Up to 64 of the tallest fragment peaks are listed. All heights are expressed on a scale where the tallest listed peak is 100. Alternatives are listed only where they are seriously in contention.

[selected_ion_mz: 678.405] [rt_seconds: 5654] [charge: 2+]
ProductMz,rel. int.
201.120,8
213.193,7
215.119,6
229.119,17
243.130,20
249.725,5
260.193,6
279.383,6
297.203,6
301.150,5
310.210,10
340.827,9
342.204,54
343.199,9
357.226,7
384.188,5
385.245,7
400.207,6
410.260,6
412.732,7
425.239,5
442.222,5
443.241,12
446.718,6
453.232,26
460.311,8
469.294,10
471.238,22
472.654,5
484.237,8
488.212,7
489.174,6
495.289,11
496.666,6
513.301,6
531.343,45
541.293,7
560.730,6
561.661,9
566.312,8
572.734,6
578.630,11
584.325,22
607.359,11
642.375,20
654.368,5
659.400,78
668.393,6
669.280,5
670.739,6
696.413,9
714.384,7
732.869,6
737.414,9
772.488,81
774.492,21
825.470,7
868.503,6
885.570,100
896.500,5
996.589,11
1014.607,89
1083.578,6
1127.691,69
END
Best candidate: EVIEIIQATVIK (prob. 99%)
Monoisotopic mass: 1354.8072 Da; Cleavages seen: 8 of 11; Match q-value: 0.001; From protein: Major vault protein (MVP, Q3SYU9); Species: Bos taurus; Neutral mass: 1354.795 Da; Termini: one end was not made by the enzyme; Residues whose order the peaks leave open: E1-V2, T9-V10, I11-K12
Matched peaks: 201.120 = a2, 229.119 = b2, 243.130 = internal IE, 260.193 = y2, 301.150 = internal QAT, 342.204 = b3, 453.232 = b4-H2O, 460.311 = y4, 471.238 = b4, 531.343 = y5, 566.312 = b5-H2O, 584.325 = b5, 642.375 = y6-NH3, 659.400 = y6, 772.488 = y7, 825.470 = b7, 868.503 = a8, 885.570 = y8, 896.500 = b8, 996.589 = y9-H2O, 1014.607 = y9, 1127.691 = y10

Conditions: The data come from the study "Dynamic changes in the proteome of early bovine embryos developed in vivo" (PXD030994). The material is from Bos taurus. Recorded for this sample: strain: Holstein (donor dams); material: pooled embryos; setting: developed in vivo; time: 8-12 cell stage. Protease for the digest: trypsin. Instrument for these spectra: timsTOF Pro.